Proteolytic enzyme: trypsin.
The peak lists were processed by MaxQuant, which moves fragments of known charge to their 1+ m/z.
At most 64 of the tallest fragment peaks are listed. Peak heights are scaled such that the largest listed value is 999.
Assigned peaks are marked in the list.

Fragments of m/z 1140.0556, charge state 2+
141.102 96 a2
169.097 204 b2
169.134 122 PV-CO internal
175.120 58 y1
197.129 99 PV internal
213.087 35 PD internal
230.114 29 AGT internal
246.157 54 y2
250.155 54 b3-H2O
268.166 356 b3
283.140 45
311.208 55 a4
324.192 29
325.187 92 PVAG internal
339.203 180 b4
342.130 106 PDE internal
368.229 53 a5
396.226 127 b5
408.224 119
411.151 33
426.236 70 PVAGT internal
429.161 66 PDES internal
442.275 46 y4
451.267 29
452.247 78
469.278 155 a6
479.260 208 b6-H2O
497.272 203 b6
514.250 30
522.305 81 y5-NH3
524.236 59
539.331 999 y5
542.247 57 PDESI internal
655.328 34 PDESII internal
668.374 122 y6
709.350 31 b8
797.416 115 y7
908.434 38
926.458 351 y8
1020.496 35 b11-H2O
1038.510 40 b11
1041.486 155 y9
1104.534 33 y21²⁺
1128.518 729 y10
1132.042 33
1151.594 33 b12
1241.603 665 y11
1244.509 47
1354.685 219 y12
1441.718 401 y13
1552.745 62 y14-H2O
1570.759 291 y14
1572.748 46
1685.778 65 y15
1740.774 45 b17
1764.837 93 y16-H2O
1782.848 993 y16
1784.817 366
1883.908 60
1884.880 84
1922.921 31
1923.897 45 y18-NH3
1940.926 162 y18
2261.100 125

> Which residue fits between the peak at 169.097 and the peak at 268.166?
A gap of 99.069 fits valine (V), residue mass 99.068.

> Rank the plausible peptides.
APVAGTPDESIISDEEEPPVAR
Conf.: 0.99

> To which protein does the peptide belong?
cAMP-dependent protein kinase type II regulatory subunit (LOC113494793, A0A7E5VLJ2, Trichoplusia ni), residues 56 to 77.